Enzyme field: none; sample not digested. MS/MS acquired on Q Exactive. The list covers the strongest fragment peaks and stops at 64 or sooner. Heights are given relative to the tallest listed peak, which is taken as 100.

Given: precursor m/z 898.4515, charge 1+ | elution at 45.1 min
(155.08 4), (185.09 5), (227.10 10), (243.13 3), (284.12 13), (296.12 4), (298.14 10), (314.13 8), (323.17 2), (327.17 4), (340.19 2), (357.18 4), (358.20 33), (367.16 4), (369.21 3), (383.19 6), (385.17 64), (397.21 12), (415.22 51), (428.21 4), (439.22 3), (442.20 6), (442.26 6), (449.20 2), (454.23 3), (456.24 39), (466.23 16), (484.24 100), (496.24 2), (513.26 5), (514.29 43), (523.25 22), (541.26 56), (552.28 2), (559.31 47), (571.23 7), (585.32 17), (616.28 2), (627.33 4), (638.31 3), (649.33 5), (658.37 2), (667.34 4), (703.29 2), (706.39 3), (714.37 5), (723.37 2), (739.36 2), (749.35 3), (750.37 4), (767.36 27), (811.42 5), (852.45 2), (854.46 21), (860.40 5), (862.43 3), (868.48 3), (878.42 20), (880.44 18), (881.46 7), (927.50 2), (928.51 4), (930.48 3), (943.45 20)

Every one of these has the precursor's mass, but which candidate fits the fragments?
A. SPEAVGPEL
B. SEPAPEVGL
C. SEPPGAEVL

A
Ion types: b and y; matched: 13 for A, 6 for B and 4 for C.

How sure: very strong, 99%
Peak labels: {"b5": 484.24, "b4": 385.17, "b6": 541.26, "y4": 415.22, "y5": 514.29, "a5": 456.24, "y3": 358.20, "b8": 767.36, "b6-H2O": 523.25, "precursor-H2O": 880.44, "y6": 585.32, "b5-H2O": 466.23, "internal GPE": 284.12, "y4-H2O": 397.21, "internal PEA": 298.14, "internal PE": 227.10, "b3": 314.13, "internal VGPE": 383.19, "y7": 714.37, "y8": 811.42, "b2": 185.09, "a6": 513.26, "b4-H2O": 367.16, "a4": 357.18, "internal GP": 155.08, "b8-H2O": 749.35, "internal PEAVG": 454.23, "y2-H2O": 243.13, "b7": 638.31, "a8": 739.36, "y3-H2O": 340.19}